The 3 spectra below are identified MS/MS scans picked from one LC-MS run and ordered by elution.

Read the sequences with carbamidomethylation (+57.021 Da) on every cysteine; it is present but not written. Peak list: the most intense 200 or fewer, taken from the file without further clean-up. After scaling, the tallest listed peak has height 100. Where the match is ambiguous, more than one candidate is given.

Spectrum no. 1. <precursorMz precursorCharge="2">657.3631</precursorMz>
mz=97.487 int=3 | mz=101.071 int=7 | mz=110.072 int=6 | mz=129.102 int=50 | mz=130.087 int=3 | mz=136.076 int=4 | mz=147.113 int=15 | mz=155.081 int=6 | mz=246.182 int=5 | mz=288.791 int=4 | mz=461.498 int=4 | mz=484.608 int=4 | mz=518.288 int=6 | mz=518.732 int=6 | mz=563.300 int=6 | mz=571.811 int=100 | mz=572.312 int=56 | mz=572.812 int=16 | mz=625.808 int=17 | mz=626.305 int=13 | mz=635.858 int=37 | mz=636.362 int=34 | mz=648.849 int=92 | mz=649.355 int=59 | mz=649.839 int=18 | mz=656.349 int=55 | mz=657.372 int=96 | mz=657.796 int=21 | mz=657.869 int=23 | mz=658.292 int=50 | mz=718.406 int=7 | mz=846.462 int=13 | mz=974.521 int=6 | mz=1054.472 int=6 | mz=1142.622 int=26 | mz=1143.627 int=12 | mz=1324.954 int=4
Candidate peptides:
1) [Carbamyl]-KPAQQSLGSQVK, 0.99
Precursor mass error: +1.3 ppm; Bonds covered: 7 of 11; Source protein: Homeobox protein CDX-2 (CDX2, Q99626)
Peaks accounted for: 147.113 y1, 246.182 y2, 518.288 y5, 718.406 y7, 846.462 y8, 974.521 y9, 1142.622 y11, 571.811 y11++, 129.102 y1-H2O, 130.087 y1-NH3, 563.300 y11-NH3++, 648.849 parent-NH3++, 101.071 Q immonium, 572.312 y11++ 13C, 572.812 y11++ 13C2, 649.355 parent-NH3++ 13C, 1143.627 y11 13C

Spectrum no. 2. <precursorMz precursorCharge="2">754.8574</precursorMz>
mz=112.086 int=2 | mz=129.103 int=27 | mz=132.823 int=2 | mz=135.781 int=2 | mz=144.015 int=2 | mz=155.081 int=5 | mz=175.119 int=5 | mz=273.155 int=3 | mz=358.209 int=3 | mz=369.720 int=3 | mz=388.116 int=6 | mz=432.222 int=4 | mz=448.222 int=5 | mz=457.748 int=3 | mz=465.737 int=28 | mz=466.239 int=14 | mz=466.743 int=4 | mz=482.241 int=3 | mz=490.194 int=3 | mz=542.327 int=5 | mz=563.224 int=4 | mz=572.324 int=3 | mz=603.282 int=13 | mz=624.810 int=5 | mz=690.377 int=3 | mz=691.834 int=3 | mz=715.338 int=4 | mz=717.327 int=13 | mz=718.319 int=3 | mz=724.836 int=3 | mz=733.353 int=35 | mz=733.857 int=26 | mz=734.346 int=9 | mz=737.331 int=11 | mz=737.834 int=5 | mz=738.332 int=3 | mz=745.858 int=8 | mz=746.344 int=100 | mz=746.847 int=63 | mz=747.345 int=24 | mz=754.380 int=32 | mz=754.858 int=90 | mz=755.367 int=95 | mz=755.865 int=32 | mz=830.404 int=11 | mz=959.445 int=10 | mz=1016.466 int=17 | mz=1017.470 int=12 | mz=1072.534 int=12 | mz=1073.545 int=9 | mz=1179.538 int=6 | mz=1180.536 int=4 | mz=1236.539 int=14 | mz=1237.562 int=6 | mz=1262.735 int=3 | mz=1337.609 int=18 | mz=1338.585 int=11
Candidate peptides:
1) [Carbamyl]-KTGYGELNGNAGER, 0.99
Precursor mass error: -0.9 ppm; Bonds covered: 10 of 13; Source protein: FMR1-interacting protein NUFIP2 (NUFIP2, Q7Z417)
Peaks accounted for: 175.119 y1, 432.222 y4, 603.282 y6, 717.327 y7, 830.404 y8, 959.445 y9, 1016.466 y10, 1179.538 y11, 1236.539 y12, 1337.609 y13, 273.155 b2, 745.858 parent-H2O++, 746.344 parent-NH3++, 754.858 parent++, 112.086 R-NH3 immonium, 746.847 parent-NH3++ 13C, 747.345 parent-NH3++ 13C2, 1017.470 y10 13C, 1180.536 y11 13C

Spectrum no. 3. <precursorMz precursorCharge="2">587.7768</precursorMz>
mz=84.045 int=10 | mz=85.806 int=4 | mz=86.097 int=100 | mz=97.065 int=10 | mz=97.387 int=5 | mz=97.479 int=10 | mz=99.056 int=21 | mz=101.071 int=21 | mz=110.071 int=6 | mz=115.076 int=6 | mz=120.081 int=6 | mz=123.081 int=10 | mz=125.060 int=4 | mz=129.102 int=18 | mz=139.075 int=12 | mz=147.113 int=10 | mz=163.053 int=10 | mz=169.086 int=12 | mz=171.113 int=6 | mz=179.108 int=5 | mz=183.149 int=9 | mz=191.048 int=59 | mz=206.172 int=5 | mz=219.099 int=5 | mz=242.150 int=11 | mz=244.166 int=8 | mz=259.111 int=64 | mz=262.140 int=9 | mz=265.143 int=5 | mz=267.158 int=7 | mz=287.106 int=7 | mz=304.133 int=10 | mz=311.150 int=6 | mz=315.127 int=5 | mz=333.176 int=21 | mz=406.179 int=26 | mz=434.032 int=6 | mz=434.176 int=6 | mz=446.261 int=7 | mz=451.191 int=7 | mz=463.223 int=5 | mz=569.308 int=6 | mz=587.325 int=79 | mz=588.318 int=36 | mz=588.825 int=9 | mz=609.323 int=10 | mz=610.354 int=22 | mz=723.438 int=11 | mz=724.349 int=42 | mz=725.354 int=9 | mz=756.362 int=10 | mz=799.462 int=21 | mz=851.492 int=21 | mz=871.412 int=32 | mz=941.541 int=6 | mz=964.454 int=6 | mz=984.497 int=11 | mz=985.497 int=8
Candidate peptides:
1) [Carbamyl]-M[Oxidation]LFDYLADK, 0.99
Precursor mass error: +1.2 ppm; Bonds covered: 8 of 8; Source protein: Eukaryotic translation initiation factor 3 subunit E (EIF3E, P60228)
Peaks accounted for: 147.113 y1, 262.140 y2, 333.176 y3, 446.261 y4, 609.323 y5, 724.349 y6, 871.412 y7, 984.497 y8, 191.048 b1, 304.133 b2, 129.102 y1-H2O, 163.053 a1, 86.097 L/I immonium, 120.081 F immonium, 725.354 y6 13C, 985.497 y8 13C

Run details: Origin (species): Homo sapiens. Digest: trypsin. Note that fragmentation was by HCD.